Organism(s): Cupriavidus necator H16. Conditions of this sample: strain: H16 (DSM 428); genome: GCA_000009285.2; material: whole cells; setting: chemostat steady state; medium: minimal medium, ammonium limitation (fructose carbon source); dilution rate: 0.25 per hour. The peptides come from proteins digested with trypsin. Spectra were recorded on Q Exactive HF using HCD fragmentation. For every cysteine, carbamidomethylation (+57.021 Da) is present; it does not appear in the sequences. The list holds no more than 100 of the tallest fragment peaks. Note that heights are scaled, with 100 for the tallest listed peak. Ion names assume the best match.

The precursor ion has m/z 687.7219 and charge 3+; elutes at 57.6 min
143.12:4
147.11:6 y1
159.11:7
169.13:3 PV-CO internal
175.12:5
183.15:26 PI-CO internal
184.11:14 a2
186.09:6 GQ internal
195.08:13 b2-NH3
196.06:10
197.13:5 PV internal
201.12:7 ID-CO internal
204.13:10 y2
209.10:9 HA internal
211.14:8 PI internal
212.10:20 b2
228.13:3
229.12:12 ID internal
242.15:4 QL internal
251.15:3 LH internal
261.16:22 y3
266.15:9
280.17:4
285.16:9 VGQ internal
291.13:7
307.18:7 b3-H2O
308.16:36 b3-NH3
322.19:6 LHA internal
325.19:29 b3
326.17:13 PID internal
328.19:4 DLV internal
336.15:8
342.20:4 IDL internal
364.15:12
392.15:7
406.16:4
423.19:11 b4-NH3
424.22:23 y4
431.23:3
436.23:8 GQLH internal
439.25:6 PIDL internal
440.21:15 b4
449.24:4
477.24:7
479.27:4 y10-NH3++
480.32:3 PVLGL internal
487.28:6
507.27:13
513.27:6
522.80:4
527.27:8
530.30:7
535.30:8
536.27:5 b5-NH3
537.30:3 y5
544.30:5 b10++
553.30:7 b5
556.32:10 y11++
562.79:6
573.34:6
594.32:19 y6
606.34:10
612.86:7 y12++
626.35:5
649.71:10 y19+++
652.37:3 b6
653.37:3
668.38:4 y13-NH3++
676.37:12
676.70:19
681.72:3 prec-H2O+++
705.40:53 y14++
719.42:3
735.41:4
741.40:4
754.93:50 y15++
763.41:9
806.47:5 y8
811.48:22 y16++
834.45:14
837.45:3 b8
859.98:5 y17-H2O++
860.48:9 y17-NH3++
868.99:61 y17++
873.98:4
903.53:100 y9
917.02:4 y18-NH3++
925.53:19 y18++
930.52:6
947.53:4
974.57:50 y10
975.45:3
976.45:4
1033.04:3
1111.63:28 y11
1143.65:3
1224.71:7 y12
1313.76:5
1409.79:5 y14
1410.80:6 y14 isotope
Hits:
1. NPIDLVGQLHAPVLGLYGGK (secure, 99%)
Monoisotopic mass: 2060.1419 Da; Explained intensity: 75%; Observed mass: 2060.144 Da; Residues the ladder does not order: G7-Q8, V13-L14